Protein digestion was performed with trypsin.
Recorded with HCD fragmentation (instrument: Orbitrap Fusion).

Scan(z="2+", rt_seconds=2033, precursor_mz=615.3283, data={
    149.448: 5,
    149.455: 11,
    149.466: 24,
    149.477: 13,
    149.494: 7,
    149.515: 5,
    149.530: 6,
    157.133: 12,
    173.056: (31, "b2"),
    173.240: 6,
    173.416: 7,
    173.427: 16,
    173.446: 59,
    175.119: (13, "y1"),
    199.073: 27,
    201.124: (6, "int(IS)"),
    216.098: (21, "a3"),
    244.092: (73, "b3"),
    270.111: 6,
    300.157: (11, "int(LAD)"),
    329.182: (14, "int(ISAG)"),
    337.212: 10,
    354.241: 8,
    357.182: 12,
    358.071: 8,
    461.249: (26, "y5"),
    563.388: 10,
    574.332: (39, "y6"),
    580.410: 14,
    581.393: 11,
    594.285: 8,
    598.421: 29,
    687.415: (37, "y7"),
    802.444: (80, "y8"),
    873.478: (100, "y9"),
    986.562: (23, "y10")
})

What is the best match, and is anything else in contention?
N[Deamidated]GALADIISAGAR
Certainty: 98%
Also possible: none in contention

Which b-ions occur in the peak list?
b2 and b3.

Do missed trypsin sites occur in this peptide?
None.

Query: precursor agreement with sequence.
A theoretical m/z of 615.3279 puts the error at +0.7 ppm.

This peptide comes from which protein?
Aconitate hydratase (Citrate hydro-lyase) (acnB, Q18A28), residues 339 to 351.